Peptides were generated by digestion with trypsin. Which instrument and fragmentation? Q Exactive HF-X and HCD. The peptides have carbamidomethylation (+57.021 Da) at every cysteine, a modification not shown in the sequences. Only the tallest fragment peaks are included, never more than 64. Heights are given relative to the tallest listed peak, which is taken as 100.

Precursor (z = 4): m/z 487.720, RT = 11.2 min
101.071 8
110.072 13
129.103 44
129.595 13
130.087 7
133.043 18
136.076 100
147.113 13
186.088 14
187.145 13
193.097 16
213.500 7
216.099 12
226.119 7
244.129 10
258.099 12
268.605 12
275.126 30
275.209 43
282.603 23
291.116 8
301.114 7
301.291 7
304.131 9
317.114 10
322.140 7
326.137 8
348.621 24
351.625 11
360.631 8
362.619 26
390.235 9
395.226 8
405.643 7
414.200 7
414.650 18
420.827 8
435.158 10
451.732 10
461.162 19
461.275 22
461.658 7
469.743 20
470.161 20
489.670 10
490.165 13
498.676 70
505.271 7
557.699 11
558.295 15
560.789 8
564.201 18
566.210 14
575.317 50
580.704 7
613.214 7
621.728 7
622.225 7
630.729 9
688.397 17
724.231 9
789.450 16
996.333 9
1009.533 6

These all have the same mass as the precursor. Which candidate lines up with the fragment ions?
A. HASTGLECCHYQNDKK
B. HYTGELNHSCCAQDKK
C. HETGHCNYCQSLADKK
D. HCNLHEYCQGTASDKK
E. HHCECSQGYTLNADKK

HHCECSQGYTLNADKK (E).

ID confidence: secure
Labelled peaks: 101.071: imm(Q), 110.072: imm(H), 129.103: y1-H2O, 129.595: y2-NH3++, 130.087: y1-NH3, 133.043: imm(C(cam)), 136.076: imm(Y), 147.113: y1, 186.088: QG internal, 216.099: SQ internal, 244.129: DK internal, 275.126: b2, 275.209: y2, 282.603: b4++, 301.114: NAD internal, 304.131: GYT-H2O internal, 322.140: GYT internal, 362.619: b5++, 390.235: y3, 395.226: y7++, 414.200: LNAD internal, 420.827: b10+++, 435.158: b3, 461.162: b7-H2O++, 461.275: y4, 470.161: b7++, 489.670: b8-H2O++, 490.165: b8-NH3++, 498.676: b8++, 505.271: y9++, 558.295: y5-NH3, 560.789: y10-NH3++, 564.201: b4, 575.317: y5, 621.728: b10-H2O++, 622.225: b10-H2O++ iso1, 630.729: b10++, 688.397: y6, 724.231: b5, 789.450: y7, 1009.533: y9